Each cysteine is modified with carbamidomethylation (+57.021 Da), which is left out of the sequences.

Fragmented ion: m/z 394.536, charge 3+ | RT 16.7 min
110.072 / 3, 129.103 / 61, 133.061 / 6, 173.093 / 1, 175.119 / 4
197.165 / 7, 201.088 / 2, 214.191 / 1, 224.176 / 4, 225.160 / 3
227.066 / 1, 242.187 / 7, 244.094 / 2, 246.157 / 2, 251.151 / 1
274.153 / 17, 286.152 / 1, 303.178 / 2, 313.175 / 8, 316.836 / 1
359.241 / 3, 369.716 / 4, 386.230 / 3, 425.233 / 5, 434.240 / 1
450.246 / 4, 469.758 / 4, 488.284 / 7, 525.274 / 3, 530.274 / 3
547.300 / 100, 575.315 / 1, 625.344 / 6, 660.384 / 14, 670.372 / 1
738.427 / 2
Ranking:
- DQAELHELAR [0.99]
Theoretical neutral mass: 1180.5836 Da
Bond coverage: 8 of 9
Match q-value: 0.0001
Species: Danio rerio
Order not fixed by the main ion series: D1-Q2
Interpreted peaks: imm H (110.072), y1 (175.119), b2-NH3 (227.066), b2 (244.094), y2 (246.157), y5(2+) (313.175), y3 (359.241), y6(2+) (369.716), y7-H2O(2+) (425.233), y7(2+) (434.240), y8(2+) (469.758), y4 (488.284), y9-NH3(2+) (525.274), y5 (625.344), y6 (738.427)

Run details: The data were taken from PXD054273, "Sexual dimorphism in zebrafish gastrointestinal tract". The biological material was derived from Danio rerio. The sample: material: gastrointestinal tract. Protein cleavage by trypsin. Fragmentation by HCD; spectra measured on Q Exactive HF.